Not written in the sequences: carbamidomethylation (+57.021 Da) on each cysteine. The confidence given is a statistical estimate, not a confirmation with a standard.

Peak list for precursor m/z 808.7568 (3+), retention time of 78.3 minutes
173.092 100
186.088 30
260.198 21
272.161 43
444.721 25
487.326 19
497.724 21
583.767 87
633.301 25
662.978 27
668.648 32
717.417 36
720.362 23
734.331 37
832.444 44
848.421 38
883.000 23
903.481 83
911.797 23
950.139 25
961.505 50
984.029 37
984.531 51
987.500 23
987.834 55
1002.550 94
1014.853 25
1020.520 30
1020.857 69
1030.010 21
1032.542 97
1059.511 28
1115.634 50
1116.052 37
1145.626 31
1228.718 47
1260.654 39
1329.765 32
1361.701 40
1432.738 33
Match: EKDILVLPLDLTDTDSHEAATK, 0.40; else other, 0.60
Marked peaks:
173.092 100 unassigned
186.088 30 unassigned
260.198 21 unassigned
272.161 43 unassigned
444.721 25 unassigned
487.326 19 unassigned
497.724 21 unassigned
583.767 87 unassigned
633.301 25 unassigned
662.978 27 unassigned
668.648 32 unassigned
717.417 36 unassigned
720.362 23 unassigned
734.331 37 unassigned
832.444 44 b15-H2O++
848.421 38 unassigned
883.000 23 unassigned
903.481 83 unassigned
911.797 23 unassigned
950.139 25 unassigned
961.505 50 y18-NH3++
984.029 37 unassigned
984.531 51 unassigned
987.500 23 unassigned
987.834 55 unassigned
1002.550 94 unassigned
1014.853 25 unassigned
1020.520 30 unassigned
1020.857 69 unassigned
1030.010 21 unassigned
1032.542 97 unassigned
1059.511 28 unassigned
1115.634 50 unassigned
1116.052 37 unassigned
1145.626 31 unassigned
1228.718 47 unassigned
1260.654 39 unassigned
1329.765 32 unassigned
1361.701 40 unassigned
1432.738 33 unassigned
Probable second peptide in the scan: TAVIDHHNYDVSDLGQHTLIVADTENLLK/4 at m/z 808.66, with b2 173.092, y2 260.198, b3 272.161, y4 487.326, y6 717.417, y8 903.481, y9 1002.550, y10 1115.634, y11 1228.718, y12 1329.765

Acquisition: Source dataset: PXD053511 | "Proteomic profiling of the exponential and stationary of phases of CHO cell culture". The material is from Cricetulus griseus. Protein cleavage by trypsin. Setup: Orbitrap Eclipse, HCD.